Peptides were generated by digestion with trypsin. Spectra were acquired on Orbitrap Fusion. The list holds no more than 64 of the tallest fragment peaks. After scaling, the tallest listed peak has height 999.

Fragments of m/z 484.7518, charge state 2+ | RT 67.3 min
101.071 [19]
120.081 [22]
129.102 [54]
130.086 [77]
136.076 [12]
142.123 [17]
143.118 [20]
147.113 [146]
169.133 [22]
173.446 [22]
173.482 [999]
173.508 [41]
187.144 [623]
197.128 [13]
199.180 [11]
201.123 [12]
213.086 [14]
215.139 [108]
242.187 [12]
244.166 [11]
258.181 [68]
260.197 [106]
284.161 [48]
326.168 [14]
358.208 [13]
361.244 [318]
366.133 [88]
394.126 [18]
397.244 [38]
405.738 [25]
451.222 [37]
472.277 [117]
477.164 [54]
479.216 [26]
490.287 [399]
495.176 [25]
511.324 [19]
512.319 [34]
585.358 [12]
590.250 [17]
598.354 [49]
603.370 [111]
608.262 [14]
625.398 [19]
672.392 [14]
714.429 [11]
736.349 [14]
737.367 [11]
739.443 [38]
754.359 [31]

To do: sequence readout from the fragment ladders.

Since the precursor at m/z 484.7518 has charge 2+, its neutral mass is 967.489 Da.

Series: y; read from: C-terminus; start: water plus a proton (19.018):
y1 147.113: +128.095 = K
y2 260.197: +113.084 = L/I
y3 361.244: +101.047 = T
y4 490.287: +129.043 = E
y5 603.370: +113.083 = L/I
y6 754.359: +150.989 = C(+47.98)
Intact peptide (MH+) less the final y ion: 214.14 = a gap that could be L/I + T

Reading from the N-terminal end, the b series starts at a proton (1.007):
b2 215.139: +214.132 = a gap that could be L/I + T
b3 366.133: +150.994 = C(+47.98)
b4 479.216: +113.083 = L/I
b5 608.262: +129.046 = E
From the final b ion to the whole peptide (MH+ minus water): 342.22 = residues not identified by this step

Together the steps give (214.132 Da)C(+47.98)LETLK, with each open stretch written as its mass. Leu and Ile weigh the same, so both are written L.

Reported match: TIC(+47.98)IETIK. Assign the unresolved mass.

The gap of 214.132 is TI, calculated 214.132.
The whole peptide comes to 967.490 Da, against 967.489 measured.

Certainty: probable
Peak assignments:
| m/z | ion |
|---|---|
| 147.113 | y_1 |
| 260.197 | y_2 |
| 361.244 | y_3 |
| 490.287 | y_4 |
| 603.370 | y_5 |
| 754.359 | y_6 |
| 215.139 | b_2 |
| 366.133 | b_3 |
| 479.216 | b_4 |
| 608.262 | b_5 |
| 129.102 | y_1-H2O |
| 130.086 | y_1-NH3 |
| 242.187 | y_2-H2O |
| 472.277 | y_4-H2O |
| 585.358 | y_5-H2O |
| 736.349 | y_6-H2O |
| 197.128 | b_2-H2O |
| 590.250 | b_5-H2O |
| 187.144 | a_2 |
| 451.222 | a_4 |
| 394.126 | int. C(+47.98)IE |
| 495.176 | int. C(+47.98)IET |